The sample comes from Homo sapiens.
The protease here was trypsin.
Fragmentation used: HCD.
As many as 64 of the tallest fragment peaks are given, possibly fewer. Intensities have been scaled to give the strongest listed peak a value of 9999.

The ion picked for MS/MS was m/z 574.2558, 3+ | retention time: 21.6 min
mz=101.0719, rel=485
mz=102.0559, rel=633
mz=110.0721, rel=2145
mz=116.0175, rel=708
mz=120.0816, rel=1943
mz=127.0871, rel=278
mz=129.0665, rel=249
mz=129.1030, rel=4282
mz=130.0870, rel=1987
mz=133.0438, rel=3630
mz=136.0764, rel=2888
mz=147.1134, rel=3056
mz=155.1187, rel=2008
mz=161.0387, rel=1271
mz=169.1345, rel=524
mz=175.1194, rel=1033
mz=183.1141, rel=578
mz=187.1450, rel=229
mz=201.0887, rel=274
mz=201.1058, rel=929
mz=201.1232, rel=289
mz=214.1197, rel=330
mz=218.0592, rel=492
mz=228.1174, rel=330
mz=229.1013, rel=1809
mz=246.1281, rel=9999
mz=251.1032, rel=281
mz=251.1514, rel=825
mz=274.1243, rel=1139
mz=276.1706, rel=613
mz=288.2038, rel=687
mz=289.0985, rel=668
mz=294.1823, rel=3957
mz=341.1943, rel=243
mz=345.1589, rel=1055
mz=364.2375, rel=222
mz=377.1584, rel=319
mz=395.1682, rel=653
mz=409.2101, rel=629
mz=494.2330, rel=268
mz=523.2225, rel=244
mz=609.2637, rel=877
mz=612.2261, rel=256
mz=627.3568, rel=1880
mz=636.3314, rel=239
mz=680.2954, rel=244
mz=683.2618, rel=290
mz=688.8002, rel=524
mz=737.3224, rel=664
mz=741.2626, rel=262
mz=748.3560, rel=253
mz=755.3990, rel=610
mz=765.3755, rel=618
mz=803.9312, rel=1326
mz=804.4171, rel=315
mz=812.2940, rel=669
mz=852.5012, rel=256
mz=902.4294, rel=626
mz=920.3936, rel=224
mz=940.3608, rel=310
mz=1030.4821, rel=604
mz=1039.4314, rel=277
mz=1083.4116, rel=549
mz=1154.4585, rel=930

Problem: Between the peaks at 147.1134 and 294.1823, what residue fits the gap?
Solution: The separation is 147.0689, consistent with phenylalanine (F) at residue mass 147.0684.

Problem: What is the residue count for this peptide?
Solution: It contains 15 residues.

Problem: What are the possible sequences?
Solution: C(cam)LAGC(cam)EGAHEQVDFK
Confidence in the match: firm, 99%
Could also be: none close

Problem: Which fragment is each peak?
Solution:
101.07 immonium Q
102.06 immonium E
110.07 immonium H
120.08 immonium F
129.07 int AG
129.10 y1-H2O
130.09 y1-NH3
133.04 a1
147.11 y1
218.06 int GC(cam)
246.13 a2
274.12 b2
276.17 y2-H2O
289.10 int AGC(cam)
294.18 y2
345.16 b3
377.16 int HEQ-H2O
395.17 int HEQ
409.21 y3
494.23 int HEQV
636.33 y5
680.30 y12-NH3^2
688.80 y12^2
748.36 y6-NH3
765.38 y6
902.43 y7
1030.48 y9

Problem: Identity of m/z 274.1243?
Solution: m/z 274.1243 is identified as b2, representing the first 2 residues (CL), charge 1+.

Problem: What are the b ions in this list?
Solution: b2 and b3.

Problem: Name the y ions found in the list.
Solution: y1, y2, y3, y5, y6, y7, y9 and y12.